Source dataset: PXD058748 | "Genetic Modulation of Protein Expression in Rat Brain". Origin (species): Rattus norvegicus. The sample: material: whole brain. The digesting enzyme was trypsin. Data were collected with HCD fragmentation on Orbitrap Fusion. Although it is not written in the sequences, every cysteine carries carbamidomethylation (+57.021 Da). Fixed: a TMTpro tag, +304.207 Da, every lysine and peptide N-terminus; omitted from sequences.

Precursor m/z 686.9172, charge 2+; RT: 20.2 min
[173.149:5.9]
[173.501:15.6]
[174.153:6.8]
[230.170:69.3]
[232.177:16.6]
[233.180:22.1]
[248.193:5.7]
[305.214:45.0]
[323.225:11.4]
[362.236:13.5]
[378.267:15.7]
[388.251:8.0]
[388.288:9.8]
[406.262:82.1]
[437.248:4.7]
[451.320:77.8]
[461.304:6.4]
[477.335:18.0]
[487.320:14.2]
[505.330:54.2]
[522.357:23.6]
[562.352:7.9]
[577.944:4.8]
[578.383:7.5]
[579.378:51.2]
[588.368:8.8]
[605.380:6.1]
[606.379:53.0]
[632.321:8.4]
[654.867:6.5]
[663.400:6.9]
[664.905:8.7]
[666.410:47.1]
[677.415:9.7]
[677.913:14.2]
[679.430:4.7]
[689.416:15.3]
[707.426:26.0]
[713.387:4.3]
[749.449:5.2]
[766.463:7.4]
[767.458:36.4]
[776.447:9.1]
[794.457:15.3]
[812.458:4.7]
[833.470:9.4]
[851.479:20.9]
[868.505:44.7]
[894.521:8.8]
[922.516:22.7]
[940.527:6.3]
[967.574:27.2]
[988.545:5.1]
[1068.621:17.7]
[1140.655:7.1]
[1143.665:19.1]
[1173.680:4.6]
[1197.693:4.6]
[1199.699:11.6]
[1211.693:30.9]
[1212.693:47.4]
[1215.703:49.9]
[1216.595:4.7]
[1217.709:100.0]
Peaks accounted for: 451.320: y1 +K, 522.357: y2 +A, 579.378: y3 +G, 666.410: y4 +S, 767.458: y5 +T, 868.505: y6 +T, 967.574: y7 +V, 406.262: b1 +T, 505.330: b2 +V, 606.379: b3 +T, 707.426: b4 +T, 794.457: b5 +S, 851.479: b6 +G, 922.516: b7 +A, 562.352: y3-17, 749.449: y5-18, 487.320: b2-18, 588.368: b3-18, 689.416: b4-18, 776.447: b5-18, 833.470: b6-18, 378.267: a1, 477.335: a2, 578.383: a3, 679.430: a4, 766.463: a5, 894.521: a7, 677.913: precursor-18^2, 305.214: whole tag
What it could be:
* TVTTSGAK: 0.99
Chemical formula: C47[13C]14H107N11[15N]4O19; Monoisotopic mass: 1371.8219 Da; Protein: Arf-GAP with GTPase, ANK repeat and PH domain-containing protein 2 (Agap2, Q8CGU4); Measured neutral mass: 1371.820 Da; Order taken from the database: none